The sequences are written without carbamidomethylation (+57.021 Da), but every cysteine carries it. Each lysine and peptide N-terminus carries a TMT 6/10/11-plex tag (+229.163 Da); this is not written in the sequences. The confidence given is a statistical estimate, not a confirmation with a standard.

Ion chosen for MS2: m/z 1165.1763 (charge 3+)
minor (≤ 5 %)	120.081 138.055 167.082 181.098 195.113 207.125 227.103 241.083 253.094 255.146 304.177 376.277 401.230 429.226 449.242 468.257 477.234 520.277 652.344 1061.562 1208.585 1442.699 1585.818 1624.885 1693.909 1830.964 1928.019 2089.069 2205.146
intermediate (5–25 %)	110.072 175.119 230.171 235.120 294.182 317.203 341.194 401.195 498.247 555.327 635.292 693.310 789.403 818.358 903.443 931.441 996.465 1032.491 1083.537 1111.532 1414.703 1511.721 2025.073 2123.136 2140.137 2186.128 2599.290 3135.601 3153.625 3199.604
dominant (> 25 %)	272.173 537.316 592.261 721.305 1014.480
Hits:
#1 SCDEPLTPPPHS(+79.97)PTS(+79.97)M(+15.99)LQLIHDPVS(+79.97)PR: 45%
#2 SCDEPLTPPPHS(+79.97)PT(+79.97)SM(+15.99)LQLIHDPVS(+79.97)PR: 25%
#3 SCDEPLT(+79.97)PPPHS(+79.97)PTSM(+15.99)LQLIHDPVS(+79.97)PR: 15%
#4 SCDEPLTPPPHSPT(+79.97)S(+79.97)M(+15.99)LQLIHDPVS(+79.97)PR: 5%
Organism: Homo sapiens
Matched peaks (top candidate): y1+ 175.119, y2+ 272.173, y5+ 635.292, b1+ 317.203, b2+ 477.234, b3+ 592.261, b4+ 721.305, b5+ 818.358, b6+ 931.441, b7+ 1032.491, y2-NH3+ 255.146, y3-H3PO4+ 341.194, y5-H3PO4+ 537.316, y6-H3PO4+ 652.344, y7-H3PO4+ 789.403, b7-H2O+ 1014.480, b8-H2O+ 1111.532, b9-H2O+ 1208.585, b11-H2O+ 1442.699, a2+ 449.242, a4+ 693.310, a6+ 903.443, int. PP 195.113, int. PH-CO 207.125, int. EP 227.103, int. PH 235.120, int. HD 253.094, int. PPPH 429.226, immonium H 110.072, whole tag 230.171

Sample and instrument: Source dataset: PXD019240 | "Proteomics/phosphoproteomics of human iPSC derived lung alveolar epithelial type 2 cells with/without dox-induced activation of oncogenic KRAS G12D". The sample comes from Homo sapiens. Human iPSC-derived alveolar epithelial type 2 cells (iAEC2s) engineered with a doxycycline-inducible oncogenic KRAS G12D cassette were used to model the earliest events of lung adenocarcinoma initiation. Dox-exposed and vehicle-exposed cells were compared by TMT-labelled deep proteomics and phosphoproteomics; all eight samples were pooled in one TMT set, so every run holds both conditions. The digesting enzyme was trypsin. The measurements were made on Q Exactive HF-X. Note that fragments of known charge are reported as if singly charged.